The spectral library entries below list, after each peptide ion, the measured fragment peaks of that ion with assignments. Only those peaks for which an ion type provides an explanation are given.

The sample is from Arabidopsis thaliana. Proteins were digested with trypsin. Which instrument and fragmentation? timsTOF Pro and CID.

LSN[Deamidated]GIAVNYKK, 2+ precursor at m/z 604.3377
275.208 4 y2
286.144 5 internal N[Deamidated]GI
316.148 4 b3
345.183 5 a4
355.163 5 b4-H2O
357.183 3 internal N[Deamidated]GIA
373.177 15 b4
438.284 13 y3
446.773 3 y8^2
448.227 2 internal AVNY
504.285 24 y9^2
535.297 6 y4-NH3
539.299 2 b6-H2O
552.323 46 y4
595.339 4 precursor-H2O^2
651.376 3 y5
722.429 100 y6
835.520 12 y7
892.533 49 y8
1007.571 40 y9
1076.581 9 y10-H2O
1094.601 57 y10
1207.680 41 precursor
P(correct): 0.99

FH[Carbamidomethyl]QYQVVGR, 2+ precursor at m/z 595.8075
232.142 1 y2
314.169 4 a2
342.162 29 b2
381.176 1 b5^2
420.190 1 internal QYQ
470.215 2 b3
513.761 2 y8-NH3^2
541.323 1 y5-NH3
558.340 4 y5
633.286 5 b4
721.408 28 y6
832.432 4 y7-NH3
849.471 54 y7
860.430 3 b6
959.476 2 b7
1043.553 44 y8
1190.624 100 precursor
P(correct): 0.90

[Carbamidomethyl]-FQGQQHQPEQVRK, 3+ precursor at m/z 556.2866
305.167 2 a2
333.158 5 b2
372.172 3 b3-H2O
434.242 2 y7-NH3^2
451.210 8 internal GQQH
511.294 7 y8^2
530.346 5 y4
550.616 6 precursor-NH3^3
575.319 3 y9^2
646.299 3 b5
658.850 3 y11-H2O^2
659.388 2 y5
673.829 2 b11-H2O^2
723.364 2 y12-NH3^2
739.422 5 y6-NH3
756.443 44 y6
783.372 5 b6
884.516 14 y7
911.432 10 b7
1021.577 10 y8
1131.597 5 y9-H2O
1334.713 100 y11
1444.766 24 y12-H2O
1462.780 31 y12
P(correct): 0.85

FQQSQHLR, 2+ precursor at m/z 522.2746
259.108 2 b2-NH3
271.183 1 y2-NH3
276.140 4 b2
288.204 5 y2
384.715 4 y6^2
404.193 2 b3
408.244 2 y3-NH3
425.268 15 y3
491.234 1 b4
513.268 1 precursor-H2O^2
513.769 3 precursor-NH3^2
553.322 12 y4
619.292 2 b5
622.352 3 y5-H2O
623.337 4 y5-NH3
640.363 46 y5
750.408 2 y6-H2O
768.420 100 y6
851.426 2 b7-H2O
879.458 30 y7-NH3
896.483 19 y7
1043.552 33 precursor
P(correct): 0.99